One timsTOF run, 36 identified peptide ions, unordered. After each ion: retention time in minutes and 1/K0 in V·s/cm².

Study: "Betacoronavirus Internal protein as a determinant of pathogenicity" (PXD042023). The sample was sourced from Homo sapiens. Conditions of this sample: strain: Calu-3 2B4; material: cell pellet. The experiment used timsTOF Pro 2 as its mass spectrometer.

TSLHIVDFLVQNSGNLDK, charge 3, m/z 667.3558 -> 1/K0 0.922, RT 45.6 min
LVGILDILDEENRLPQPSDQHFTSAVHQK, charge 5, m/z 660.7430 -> 1/K0 0.926, RT 45.3 min
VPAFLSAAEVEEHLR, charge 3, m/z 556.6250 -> 1/K0 0.859, RT 41.6 min
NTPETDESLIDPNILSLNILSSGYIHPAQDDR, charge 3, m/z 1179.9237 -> 1/K0 1.126, RT 53.2 min
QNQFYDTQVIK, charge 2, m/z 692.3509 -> 1/K0 0.976, RT 29.6 min
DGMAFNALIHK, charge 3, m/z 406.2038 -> 1/K0 0.749, RT 35.1 min
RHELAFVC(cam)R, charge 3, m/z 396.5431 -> 1/K0 0.784, RT 30.0 min
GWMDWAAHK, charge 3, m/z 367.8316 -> 1/K0 0.707, RT 33.1 min
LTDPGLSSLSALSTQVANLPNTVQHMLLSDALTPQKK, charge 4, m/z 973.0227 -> 1/K0 1.159, RT 56.7 min
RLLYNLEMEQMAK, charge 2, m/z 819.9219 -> 1/K0 1.102, RT 35.4 min
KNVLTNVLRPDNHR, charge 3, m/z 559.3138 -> 1/K0 0.840, RT 18.2 min
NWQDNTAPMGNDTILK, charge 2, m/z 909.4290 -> 1/K0 1.127, RT 37.0 min
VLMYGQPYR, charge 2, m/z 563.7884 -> 1/K0 0.900, RT 26.9 min
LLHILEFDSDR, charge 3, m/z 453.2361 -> 1/K0 0.790, RT 39.0 min
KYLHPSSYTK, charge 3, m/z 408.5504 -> 1/K0 0.774, RT 8.9 min
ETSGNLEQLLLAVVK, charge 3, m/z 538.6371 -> 1/K0 0.830, RT 53.8 min
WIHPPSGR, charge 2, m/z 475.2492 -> 1/K0 0.854, RT 15.6 min
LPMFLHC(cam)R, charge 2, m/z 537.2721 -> 1/K0 0.888, RT 28.1 min
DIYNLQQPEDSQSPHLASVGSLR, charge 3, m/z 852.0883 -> 1/K0 0.989, RT 38.8 min
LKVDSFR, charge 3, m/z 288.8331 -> 1/K0 0.684, RT 17.1 min
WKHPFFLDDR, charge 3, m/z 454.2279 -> 1/K0 0.796, RT 29.9 min
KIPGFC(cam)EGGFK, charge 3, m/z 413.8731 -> 1/K0 0.711, RT 26.7 min
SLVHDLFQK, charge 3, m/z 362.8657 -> 1/K0 0.743, RT 30.2 min
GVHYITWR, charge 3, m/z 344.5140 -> 1/K0 0.695, RT 23.4 min
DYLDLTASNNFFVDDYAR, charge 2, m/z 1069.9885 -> 1/K0 1.239, RT 50.7 min
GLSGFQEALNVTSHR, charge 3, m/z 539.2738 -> 1/K0 0.825, RT 34.9 min
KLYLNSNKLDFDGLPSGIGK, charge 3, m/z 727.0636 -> 1/K0 0.931, RT 38.9 min
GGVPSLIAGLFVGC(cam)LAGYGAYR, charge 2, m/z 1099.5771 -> 1/K0 1.272, RT 56.7 min
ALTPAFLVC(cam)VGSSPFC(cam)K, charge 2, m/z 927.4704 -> 1/K0 1.156, RT 49.1 min
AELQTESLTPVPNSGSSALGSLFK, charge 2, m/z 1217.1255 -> 1/K0 1.333, RT 47.2 min
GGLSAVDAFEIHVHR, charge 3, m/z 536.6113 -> 1/K0 0.818, RT 34.7 min
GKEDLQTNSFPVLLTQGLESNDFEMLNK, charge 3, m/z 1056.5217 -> 1/K0 1.091, RT 51.4 min
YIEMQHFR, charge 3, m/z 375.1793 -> 1/K0 0.726, RT 20.8 min
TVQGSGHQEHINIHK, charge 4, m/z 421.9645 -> 1/K0 0.756, RT 9.1 min
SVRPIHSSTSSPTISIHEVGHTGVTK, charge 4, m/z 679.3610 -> 1/K0 0.956, RT 20.8 min
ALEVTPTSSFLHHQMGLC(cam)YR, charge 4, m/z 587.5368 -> 1/K0 0.918, RT 37.6 min